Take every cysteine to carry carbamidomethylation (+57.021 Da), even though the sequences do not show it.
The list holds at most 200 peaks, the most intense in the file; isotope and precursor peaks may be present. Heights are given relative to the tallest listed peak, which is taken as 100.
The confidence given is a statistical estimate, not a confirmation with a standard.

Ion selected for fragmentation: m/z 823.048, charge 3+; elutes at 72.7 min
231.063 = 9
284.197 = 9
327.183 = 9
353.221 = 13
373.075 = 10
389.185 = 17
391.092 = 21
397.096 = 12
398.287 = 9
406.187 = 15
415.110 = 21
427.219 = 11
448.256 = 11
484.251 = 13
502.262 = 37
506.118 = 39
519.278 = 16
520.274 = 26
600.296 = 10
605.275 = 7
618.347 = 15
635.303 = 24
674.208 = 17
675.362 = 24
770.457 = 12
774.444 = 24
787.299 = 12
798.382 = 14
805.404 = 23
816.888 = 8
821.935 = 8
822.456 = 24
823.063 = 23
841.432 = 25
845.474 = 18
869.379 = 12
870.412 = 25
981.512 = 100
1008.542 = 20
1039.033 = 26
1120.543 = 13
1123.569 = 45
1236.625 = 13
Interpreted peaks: 448.256 = y(4) | 805.404 = y(14)++ | 981.512 = y(18)++ | 1039.033 = y(19)++ +D | 231.063 = b(2) +N[+0.9840]D | 391.092 = b(3) +C | 506.118 = b(4) +D | 674.208 = b(6) +PA | 787.299 = b(7) +L | 373.075 = b(3)-H2O | 284.197 = internal LLG | 353.221 = internal PALA | 520.274 = internal YIDK
Candidate: N[+0.9840]DCDPALALLGDYIDKEDSSVR - good, 90%
Explained intensity: 38%
Taxon: Arabidopsis thaliana
Measured neutral mass: 2466.122 Da
Order not fixed by the main ion series: N1-D2, P5-A6, L9-D18, S19-R22

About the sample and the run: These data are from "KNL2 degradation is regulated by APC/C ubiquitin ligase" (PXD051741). In terms of species, the sample is from Arabidopsis thaliana. GS-tagged KNL2 was affinity-purified on IgG magnetic beads from PSB-D cell extracts, separated by SDS-PAGE, and the gel lanes were sliced and digested in-gel with trypsin. Peptides were run on a C18 nanoLC coupled to a maXis plus UHR-QTOF with DDA and CID. Sample details: extract: IgG bead affinity purification, in-gel tryptic digest. The proteins underwent trypsin digestion. Mass spectrometer: maXis.